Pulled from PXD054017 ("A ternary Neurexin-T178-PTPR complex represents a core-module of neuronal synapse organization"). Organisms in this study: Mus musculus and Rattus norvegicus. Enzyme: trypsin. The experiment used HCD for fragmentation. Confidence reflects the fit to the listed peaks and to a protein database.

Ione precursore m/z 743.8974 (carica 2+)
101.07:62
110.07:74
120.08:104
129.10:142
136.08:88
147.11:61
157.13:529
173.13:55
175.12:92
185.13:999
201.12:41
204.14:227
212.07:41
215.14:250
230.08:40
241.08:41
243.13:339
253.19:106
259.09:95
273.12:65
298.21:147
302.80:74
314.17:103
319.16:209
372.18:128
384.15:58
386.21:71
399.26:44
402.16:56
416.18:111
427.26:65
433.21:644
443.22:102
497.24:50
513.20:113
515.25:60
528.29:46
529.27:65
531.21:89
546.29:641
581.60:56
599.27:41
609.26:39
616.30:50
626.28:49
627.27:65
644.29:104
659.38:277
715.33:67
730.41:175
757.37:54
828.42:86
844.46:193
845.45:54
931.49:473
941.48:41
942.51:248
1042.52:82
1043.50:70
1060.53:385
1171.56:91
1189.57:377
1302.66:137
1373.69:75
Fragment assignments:
| m/z | ion |
|---|---|
| 147.11 | y1 +K |
| 204.14 | y2 +G |
| 319.16 | y3 +D |
| 433.21 | y4 +N |
| 546.29 | y5 +I |
| 659.38 | y6 +I |
| 730.41 | y7 +A |
| 844.46 | y8 +N |
| 931.49 | y9 +S |
| 1060.53 | y10 +E |
| 1189.57 | y11 +E |
| 1302.66 | y12 +I |
| 1373.69 | y13 +A |
| 185.13 | b2 +IA |
| 298.21 | b3 +I |
| 427.26 | b4 +E |
| 757.37 | b7 +ESN |
| 828.42 | b8 +A |
| 941.48 | b9 +I |
| 129.10 | y1-H2O |
| 416.18 | y4-NH3 |
| 528.29 | y5-H2O |
| 529.27 | y5-NH3 |
| 1042.52 | y10-H2O |
| 1043.50 | y10-NH3 |
| 1171.56 | y11-H2O |
| 157.13 | a2 |
| 399.26 | a4 |
| 215.14 | internal IE-CO |
| 230.08 | internal ND |
| 241.08 | internal EE-H2O |
| 243.13 | internal IE |
| 259.09 | internal EE |
| 273.12 | internal SNA |
| 314.17 | internal AIE |
| 372.18 | internal IEE |
| 386.21 | internal SNAI |
| 402.16 | internal ESNA |
| 443.22 | internal AIEE |
Leading candidate: IAIEESNAIINDGK, probability 99%
Calculated monoisotopic mass: 1485.7675 Da | Precursor error: +8.6 ppm | Explained intensity: 80% | Backbone bonds with an ion: 13 of 13 | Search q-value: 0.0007 | Cleavage: one end was not made by the enzyme